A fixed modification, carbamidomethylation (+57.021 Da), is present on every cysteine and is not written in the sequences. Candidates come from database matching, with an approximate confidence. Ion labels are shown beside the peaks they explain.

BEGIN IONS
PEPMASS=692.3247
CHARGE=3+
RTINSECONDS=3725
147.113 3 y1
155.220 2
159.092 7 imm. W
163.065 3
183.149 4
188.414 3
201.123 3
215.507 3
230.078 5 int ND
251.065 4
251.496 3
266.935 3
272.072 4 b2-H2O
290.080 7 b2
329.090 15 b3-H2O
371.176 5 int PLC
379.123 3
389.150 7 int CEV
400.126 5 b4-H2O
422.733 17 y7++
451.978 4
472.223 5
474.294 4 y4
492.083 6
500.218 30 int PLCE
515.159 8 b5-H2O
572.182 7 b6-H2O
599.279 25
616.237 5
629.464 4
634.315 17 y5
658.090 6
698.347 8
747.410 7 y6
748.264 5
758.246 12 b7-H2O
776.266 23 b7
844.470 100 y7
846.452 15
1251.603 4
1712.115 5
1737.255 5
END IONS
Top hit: ECGADGWINDIPLCEVVK [probable, 90%]
PTMs: only the fixed ones
Monoisotopic mass: 2073.9500 Da
Protein match: Complement factor H (Cfh, P06909)
Protein positions: 128-145
Protein's organism: Mus musculus
Neutral mass: 2073.952 Da

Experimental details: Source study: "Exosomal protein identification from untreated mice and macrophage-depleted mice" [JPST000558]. The specimen is from Mus musculus. Experimental condition: material: plasma-derived exosomes; treatment: macrophage depletion. Proteins were cut into peptides with trypsin. Instrument: Q Exactive.